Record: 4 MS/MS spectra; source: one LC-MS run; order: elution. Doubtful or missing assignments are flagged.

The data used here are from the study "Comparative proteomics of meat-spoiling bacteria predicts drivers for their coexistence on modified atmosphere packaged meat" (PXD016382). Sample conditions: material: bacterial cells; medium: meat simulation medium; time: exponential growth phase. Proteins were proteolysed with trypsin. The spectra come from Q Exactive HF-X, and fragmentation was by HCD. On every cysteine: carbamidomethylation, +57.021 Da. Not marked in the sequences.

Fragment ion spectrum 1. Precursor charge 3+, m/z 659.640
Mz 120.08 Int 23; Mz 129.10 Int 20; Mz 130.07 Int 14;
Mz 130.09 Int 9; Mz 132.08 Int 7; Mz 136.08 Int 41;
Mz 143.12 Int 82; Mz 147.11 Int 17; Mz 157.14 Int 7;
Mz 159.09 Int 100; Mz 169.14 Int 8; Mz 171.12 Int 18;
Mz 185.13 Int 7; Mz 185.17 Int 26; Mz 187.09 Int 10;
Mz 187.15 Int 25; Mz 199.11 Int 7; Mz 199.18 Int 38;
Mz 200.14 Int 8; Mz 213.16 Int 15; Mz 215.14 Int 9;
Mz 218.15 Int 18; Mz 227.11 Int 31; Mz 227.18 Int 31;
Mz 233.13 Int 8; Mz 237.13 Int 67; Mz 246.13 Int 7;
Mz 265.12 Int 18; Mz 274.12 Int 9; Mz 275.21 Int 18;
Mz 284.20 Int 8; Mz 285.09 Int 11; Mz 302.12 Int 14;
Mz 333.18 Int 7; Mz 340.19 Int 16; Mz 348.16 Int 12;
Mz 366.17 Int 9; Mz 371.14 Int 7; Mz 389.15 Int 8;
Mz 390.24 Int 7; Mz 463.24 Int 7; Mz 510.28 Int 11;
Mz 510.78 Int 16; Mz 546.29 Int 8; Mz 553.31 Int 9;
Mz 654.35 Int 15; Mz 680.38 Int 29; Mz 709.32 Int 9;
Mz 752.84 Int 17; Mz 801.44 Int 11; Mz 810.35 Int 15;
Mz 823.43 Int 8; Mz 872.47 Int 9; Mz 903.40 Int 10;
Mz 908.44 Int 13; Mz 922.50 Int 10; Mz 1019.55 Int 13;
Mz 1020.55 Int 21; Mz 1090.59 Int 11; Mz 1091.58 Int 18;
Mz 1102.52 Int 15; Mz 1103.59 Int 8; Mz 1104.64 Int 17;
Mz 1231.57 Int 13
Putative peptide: GLWDSWEDDAFTYDKK via the M+1 peak, probability 0.99
Mods: none; Elemental formula: C91H122N20O30; Monoisotopic mass: 1974.8636 Da; Observed mass: 1975.898 Da (M+1 peak)
Ions assigned:
Mz 120.08 Int 23 [immonium F]; Mz 129.10 Int 20 [y1-18]; Mz 130.07 Int 14 [unknown];
Mz 130.09 Int 9 [y1-17]; Mz 132.08 Int 7 [unknown]; Mz 136.08 Int 41 [immonium Y];
Mz 143.12 Int 82 [a2]; Mz 147.11 Int 17 [y1]; Mz 157.14 Int 7 [unknown];
Mz 159.09 Int 100 [immonium W]; Mz 169.14 Int 8 [unknown]; Mz 171.12 Int 18 [b2];
Mz 185.13 Int 7 [unknown]; Mz 185.17 Int 26 [unknown]; Mz 187.09 Int 10 [unknown];
Mz 187.15 Int 25 [unknown]; Mz 199.11 Int 7 [unknown]; Mz 199.18 Int 38 [unknown];
Mz 200.14 Int 8 [unknown]; Mz 213.16 Int 15 [unknown]; Mz 215.14 Int 9 [unknown];
Mz 218.15 Int 18 [unknown]; Mz 227.11 Int 31 [unknown]; Mz 227.18 Int 31 [unknown];
Mz 233.13 Int 8 [unknown]; Mz 237.13 Int 67 [unknown]; Mz 246.13 Int 7 [unknown];
Mz 265.12 Int 18 [unknown]; Mz 274.12 Int 9 [unknown]; Mz 275.21 Int 18 [y2];
Mz 284.20 Int 8 [unknown]; Mz 285.09 Int 11 [unknown]; Mz 302.12 Int 14 [unknown];
Mz 333.18 Int 7 [unknown]; Mz 340.19 Int 16 [unknown]; Mz 348.16 Int 12 [unknown];
Mz 366.17 Int 9 [unknown]; Mz 371.14 Int 7 [int(WDS-18)]; Mz 389.15 Int 8 [int(WDS)];
Mz 390.24 Int 7 [y3]; Mz 463.24 Int 7 [unknown]; Mz 510.28 Int 11 [unknown];
Mz 510.78 Int 16 [unknown]; Mz 546.29 Int 8 [unknown]; Mz 553.31 Int 9 [y4];
Mz 654.35 Int 15 [y5]; Mz 680.38 Int 29 [unknown]; Mz 709.32 Int 9 [y11^2];
Mz 752.84 Int 17 [y12^2]; Mz 801.44 Int 11 [unknown]; Mz 810.35 Int 15 [y13^2];
Mz 823.43 Int 8 [unknown]; Mz 872.47 Int 9 [y7]; Mz 903.40 Int 10 [y14^2];
Mz 908.44 Int 13 [unknown]; Mz 922.50 Int 10 [unknown]; Mz 1019.55 Int 13 [unknown];
Mz 1020.55 Int 21 [unknown]; Mz 1090.59 Int 11 [unknown]; Mz 1091.58 Int 18 [unknown];
Mz 1102.52 Int 15 [y9]; Mz 1103.59 Int 8 [unknown]; Mz 1104.64 Int 17 [unknown];
Mz 1231.57 Int 13 [y10]

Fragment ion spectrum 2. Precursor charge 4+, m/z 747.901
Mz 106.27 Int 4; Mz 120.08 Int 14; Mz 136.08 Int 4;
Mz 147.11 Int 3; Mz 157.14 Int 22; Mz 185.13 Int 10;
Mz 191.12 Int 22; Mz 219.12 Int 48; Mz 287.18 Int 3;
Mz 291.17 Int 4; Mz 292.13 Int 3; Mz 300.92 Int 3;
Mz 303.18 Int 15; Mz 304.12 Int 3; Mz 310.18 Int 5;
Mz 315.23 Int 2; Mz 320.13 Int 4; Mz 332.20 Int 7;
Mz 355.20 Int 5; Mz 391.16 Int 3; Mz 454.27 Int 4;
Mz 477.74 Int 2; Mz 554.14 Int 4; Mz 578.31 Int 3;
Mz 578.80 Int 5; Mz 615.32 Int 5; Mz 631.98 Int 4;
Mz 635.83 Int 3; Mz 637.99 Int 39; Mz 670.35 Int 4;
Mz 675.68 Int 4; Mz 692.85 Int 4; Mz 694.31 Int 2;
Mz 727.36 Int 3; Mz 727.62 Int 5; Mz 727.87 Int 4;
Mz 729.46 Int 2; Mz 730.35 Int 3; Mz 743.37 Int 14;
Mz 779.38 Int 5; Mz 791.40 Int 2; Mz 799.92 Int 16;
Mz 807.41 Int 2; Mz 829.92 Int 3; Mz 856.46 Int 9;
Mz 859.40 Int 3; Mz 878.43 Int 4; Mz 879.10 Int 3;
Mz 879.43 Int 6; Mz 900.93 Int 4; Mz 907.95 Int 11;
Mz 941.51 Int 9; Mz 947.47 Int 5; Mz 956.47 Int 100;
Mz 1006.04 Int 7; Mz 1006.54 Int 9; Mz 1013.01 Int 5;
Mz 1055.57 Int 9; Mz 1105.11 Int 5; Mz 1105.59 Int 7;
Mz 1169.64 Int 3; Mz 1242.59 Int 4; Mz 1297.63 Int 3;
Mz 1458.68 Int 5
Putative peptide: AISTDYQVVEGLILTNDSFIHRPDQR via the M+1 peak, probability 0.90
Mods: none; Elemental formula: C131H207N37O43; Monoisotopic mass: 2986.5148 Da; Observed mass: 2987.575 Da (M+1 peak)
Ions assigned:
Mz 106.27 Int 4 [unknown]; Mz 120.08 Int 14 [immonium F]; Mz 136.08 Int 4 [immonium Y];
Mz 147.11 Int 3 [unknown]; Mz 157.14 Int 22 [a2]; Mz 185.13 Int 10 [b2];
Mz 191.12 Int 22 [unknown]; Mz 219.12 Int 48 [unknown]; Mz 287.18 Int 3 [unknown];
Mz 291.17 Int 4 [unknown]; Mz 292.13 Int 3 [unknown]; Mz 300.92 Int 3 [unknown];
Mz 303.18 Int 15 [y2]; Mz 304.12 Int 3 [int(STD)]; Mz 310.18 Int 5 [unknown];
Mz 315.23 Int 2 [unknown]; Mz 320.13 Int 4 [unknown]; Mz 332.20 Int 7 [unknown];
Mz 355.20 Int 5 [b4-18]; Mz 391.16 Int 3 [unknown]; Mz 454.27 Int 4 [unknown];
Mz 477.74 Int 2 [unknown]; Mz 554.14 Int 4 [unknown]; Mz 578.31 Int 3 [y9^2];
Mz 578.80 Int 5 [unknown]; Mz 615.32 Int 5 [unknown]; Mz 631.98 Int 4 [unknown];
Mz 635.83 Int 3 [unknown]; Mz 637.99 Int 39 [unknown]; Mz 670.35 Int 4 [unknown];
Mz 675.68 Int 4 [unknown]; Mz 692.85 Int 4 [y11^2]; Mz 694.31 Int 2 [unknown];
Mz 727.36 Int 3 [unknown]; Mz 727.62 Int 5 [unknown]; Mz 727.87 Int 4 [unknown];
Mz 729.46 Int 2 [unknown]; Mz 730.35 Int 3 [unknown]; Mz 743.37 Int 14 [y12^2];
Mz 779.38 Int 5 [b7]; Mz 791.40 Int 2 [y6-17]; Mz 799.92 Int 16 [y13^2];
Mz 807.41 Int 2 [unknown]; Mz 829.92 Int 3 [unknown]; Mz 856.46 Int 9 [y14^2];
Mz 859.40 Int 3 [unknown]; Mz 878.43 Int 4 [b8]; Mz 879.10 Int 3 [unknown];
Mz 879.43 Int 6 [b8 M+1]; Mz 900.93 Int 4 [unknown]; Mz 907.95 Int 11 [unknown];
Mz 941.51 Int 9 [y16^2]; Mz 947.47 Int 5 [unknown]; Mz 956.47 Int 100 [unknown];
Mz 1006.04 Int 7 [y17^2]; Mz 1006.54 Int 9 [y17^2 M+1]; Mz 1013.01 Int 5 [unknown];
Mz 1055.57 Int 9 [y18^2]; Mz 1105.11 Int 5 [y19^2]; Mz 1105.59 Int 7 [unknown];
Mz 1169.64 Int 3 [unknown]; Mz 1242.59 Int 4 [unknown]; Mz 1297.63 Int 3 [unknown];
Mz 1458.68 Int 5 [unknown]

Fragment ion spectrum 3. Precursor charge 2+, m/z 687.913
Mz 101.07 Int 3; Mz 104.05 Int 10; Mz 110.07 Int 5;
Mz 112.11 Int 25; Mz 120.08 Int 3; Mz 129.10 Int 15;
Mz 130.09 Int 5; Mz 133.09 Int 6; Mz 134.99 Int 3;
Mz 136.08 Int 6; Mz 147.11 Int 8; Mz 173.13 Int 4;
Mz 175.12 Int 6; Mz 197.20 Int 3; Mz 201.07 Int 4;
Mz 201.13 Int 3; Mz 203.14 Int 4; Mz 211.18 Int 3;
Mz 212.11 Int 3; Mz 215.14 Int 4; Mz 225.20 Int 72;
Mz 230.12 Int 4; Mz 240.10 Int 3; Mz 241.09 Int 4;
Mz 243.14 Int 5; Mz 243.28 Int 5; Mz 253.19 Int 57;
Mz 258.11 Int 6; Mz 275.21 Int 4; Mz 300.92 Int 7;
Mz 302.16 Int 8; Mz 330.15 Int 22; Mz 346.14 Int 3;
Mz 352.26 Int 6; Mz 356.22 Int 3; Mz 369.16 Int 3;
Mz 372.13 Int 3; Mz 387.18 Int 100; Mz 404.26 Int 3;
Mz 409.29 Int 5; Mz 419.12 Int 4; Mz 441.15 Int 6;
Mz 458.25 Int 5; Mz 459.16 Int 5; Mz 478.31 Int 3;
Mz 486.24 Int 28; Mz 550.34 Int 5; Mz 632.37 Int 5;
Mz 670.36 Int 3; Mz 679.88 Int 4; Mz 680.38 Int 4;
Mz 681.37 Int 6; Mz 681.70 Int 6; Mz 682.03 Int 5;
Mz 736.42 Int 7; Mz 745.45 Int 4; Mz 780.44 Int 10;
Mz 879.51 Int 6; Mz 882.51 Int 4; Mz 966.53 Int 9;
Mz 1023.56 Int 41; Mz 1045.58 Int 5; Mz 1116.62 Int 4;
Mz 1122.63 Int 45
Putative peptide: [+26.0157]-LLVGSVTEYVIR, probability 0.75
Observed mass: 1373.811 Da
Ions assigned:
Mz 101.07 Int 3 [unknown]; Mz 104.05 Int 10 [unknown]; Mz 110.07 Int 5 [unknown];
Mz 112.11 Int 25 [a1]; Mz 120.08 Int 3 [unknown]; Mz 129.10 Int 15 [unknown];
Mz 130.09 Int 5 [unknown]; Mz 133.09 Int 6 [unknown]; Mz 134.99 Int 3 [unknown];
Mz 136.08 Int 6 [immonium Y]; Mz 147.11 Int 8 [unknown]; Mz 173.13 Int 4 [int(VT-28)];
Mz 175.12 Int 6 [y1]; Mz 197.20 Int 3 [unknown]; Mz 201.07 Int 4 [unknown];
Mz 201.13 Int 3 [int(VT)]; Mz 203.14 Int 4 [unknown]; Mz 211.18 Int 3 [unknown];
Mz 212.11 Int 3 [unknown]; Mz 215.14 Int 4 [unknown]; Mz 225.20 Int 72 [a2];
Mz 230.12 Int 4 [unknown]; Mz 240.10 Int 3 [unknown]; Mz 241.09 Int 4 [unknown];
Mz 243.14 Int 5 [unknown]; Mz 243.28 Int 5 [unknown]; Mz 253.19 Int 57 [b2];
Mz 258.11 Int 6 [unknown]; Mz 275.21 Int 4 [unknown]; Mz 300.92 Int 7 [unknown];
Mz 302.16 Int 8 [unknown]; Mz 330.15 Int 22 [unknown]; Mz 346.14 Int 3 [unknown];
Mz 352.26 Int 6 [b3]; Mz 356.22 Int 3 [unknown]; Mz 369.16 Int 3 [unknown];
Mz 372.13 Int 3 [unknown]; Mz 387.18 Int 100 [unknown]; Mz 404.26 Int 3 [unknown];
Mz 409.29 Int 5 [b4]; Mz 419.12 Int 4 [unknown]; Mz 441.15 Int 6 [unknown];
Mz 458.25 Int 5 [unknown]; Mz 459.16 Int 5 [unknown]; Mz 478.31 Int 3 [b5-18];
Mz 486.24 Int 28 [unknown]; Mz 550.34 Int 5 [y4]; Mz 632.37 Int 5 [unknown];
Mz 670.36 Int 3 [unknown]; Mz 679.88 Int 4 [unknown]; Mz 680.38 Int 4 [unknown];
Mz 681.37 Int 6 [unknown]; Mz 681.70 Int 6 [unknown]; Mz 682.03 Int 5 [unknown];
Mz 736.42 Int 7 [unknown]; Mz 745.45 Int 4 [unknown]; Mz 780.44 Int 10 [y6];
Mz 879.51 Int 6 [y7]; Mz 882.51 Int 4 [unknown]; Mz 966.53 Int 9 [y8];
Mz 1023.56 Int 41 [y9]; Mz 1045.58 Int 5 [unknown]; Mz 1116.62 Int 4 [unknown];
Mz 1122.63 Int 45 [y10]

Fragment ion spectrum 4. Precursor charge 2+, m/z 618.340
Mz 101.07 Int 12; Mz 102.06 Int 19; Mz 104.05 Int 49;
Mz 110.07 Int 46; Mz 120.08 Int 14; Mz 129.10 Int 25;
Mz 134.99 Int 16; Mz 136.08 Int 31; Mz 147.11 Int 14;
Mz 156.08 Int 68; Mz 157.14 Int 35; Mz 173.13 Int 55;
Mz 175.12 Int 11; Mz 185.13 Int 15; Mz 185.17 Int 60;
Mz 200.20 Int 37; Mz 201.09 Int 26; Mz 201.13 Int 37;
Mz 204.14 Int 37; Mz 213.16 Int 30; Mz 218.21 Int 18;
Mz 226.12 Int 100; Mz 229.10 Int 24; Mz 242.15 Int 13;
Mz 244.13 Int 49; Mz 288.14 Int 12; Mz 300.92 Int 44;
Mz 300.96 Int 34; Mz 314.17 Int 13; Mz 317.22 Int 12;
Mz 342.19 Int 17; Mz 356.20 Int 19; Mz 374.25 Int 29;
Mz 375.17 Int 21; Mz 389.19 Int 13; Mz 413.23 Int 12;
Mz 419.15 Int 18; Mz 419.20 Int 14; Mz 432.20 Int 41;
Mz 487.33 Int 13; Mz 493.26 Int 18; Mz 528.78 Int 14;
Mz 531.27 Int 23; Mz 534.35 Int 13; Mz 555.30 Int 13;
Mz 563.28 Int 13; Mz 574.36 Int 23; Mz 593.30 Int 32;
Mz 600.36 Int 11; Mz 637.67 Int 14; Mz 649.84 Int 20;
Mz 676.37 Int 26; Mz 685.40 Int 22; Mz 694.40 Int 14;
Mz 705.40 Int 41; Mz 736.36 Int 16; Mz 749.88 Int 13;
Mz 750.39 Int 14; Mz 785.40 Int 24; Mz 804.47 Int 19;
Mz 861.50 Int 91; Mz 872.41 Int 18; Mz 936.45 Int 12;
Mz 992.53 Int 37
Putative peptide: [+43.0058]-SIMGVMSLGIGK, probability 0.90
Mods: carbamylation on the N-terminus; Elemental formula: C52H94N14O16S2; Monoisotopic mass: 1234.6414 Da; Observed mass: 1234.665 Da
Ions assigned:
Mz 101.07 Int 12 [unknown]; Mz 102.06 Int 19 [unknown]; Mz 104.05 Int 49 [immonium M];
Mz 110.07 Int 46 [unknown]; Mz 120.08 Int 14 [unknown]; Mz 129.10 Int 25 [y1-18];
Mz 134.99 Int 16 [unknown]; Mz 136.08 Int 31 [unknown]; Mz 147.11 Int 14 [y1];
Mz 156.08 Int 68 [unknown]; Mz 157.14 Int 35 [unknown]; Mz 173.13 Int 55 [unknown];
Mz 175.12 Int 11 [unknown]; Mz 185.13 Int 15 [unknown]; Mz 185.17 Int 60 [unknown];
Mz 200.20 Int 37 [unknown]; Mz 201.09 Int 26 [unknown]; Mz 201.13 Int 37 [unknown];
Mz 204.14 Int 37 [y2]; Mz 213.16 Int 30 [unknown]; Mz 218.21 Int 18 [unknown];
Mz 226.12 Int 100 [b2-18]; Mz 229.10 Int 24 [unknown]; Mz 242.15 Int 13 [unknown];
Mz 244.13 Int 49 [b2]; Mz 288.14 Int 12 [int(MGV)]; Mz 300.92 Int 44 [unknown];
Mz 300.96 Int 34 [unknown]; Mz 314.17 Int 13 [unknown]; Mz 317.22 Int 12 [y3];
Mz 342.19 Int 17 [unknown]; Mz 356.20 Int 19 [unknown]; Mz 374.25 Int 29 [y4];
Mz 375.17 Int 21 [b3]; Mz 389.19 Int 13 [unknown]; Mz 413.23 Int 12 [unknown];
Mz 419.15 Int 18 [unknown]; Mz 419.20 Int 14 [unknown]; Mz 432.20 Int 41 [b4];
Mz 487.33 Int 13 [y5]; Mz 493.26 Int 18 [unknown]; Mz 528.78 Int 14 [unknown];
Mz 531.27 Int 23 [b5]; Mz 534.35 Int 13 [unknown]; Mz 555.30 Int 13 [unknown];
Mz 563.28 Int 13 [unknown]; Mz 574.36 Int 23 [y6]; Mz 593.30 Int 32 [unknown];
Mz 600.36 Int 11 [unknown]; Mz 637.67 Int 14 [unknown]; Mz 649.84 Int 20 [unknown];
Mz 676.37 Int 26 [unknown]; Mz 685.40 Int 22 [unknown]; Mz 694.40 Int 14 [unknown];
Mz 705.40 Int 41 [y7]; Mz 736.36 Int 16 [unknown]; Mz 749.88 Int 13 [unknown];
Mz 750.39 Int 14 [unknown]; Mz 785.40 Int 24 [unknown]; Mz 804.47 Int 19 [y8];
Mz 861.50 Int 91 [y9]; Mz 872.41 Int 18 [unknown]; Mz 936.45 Int 12 [unknown];
Mz 992.53 Int 37 [y10]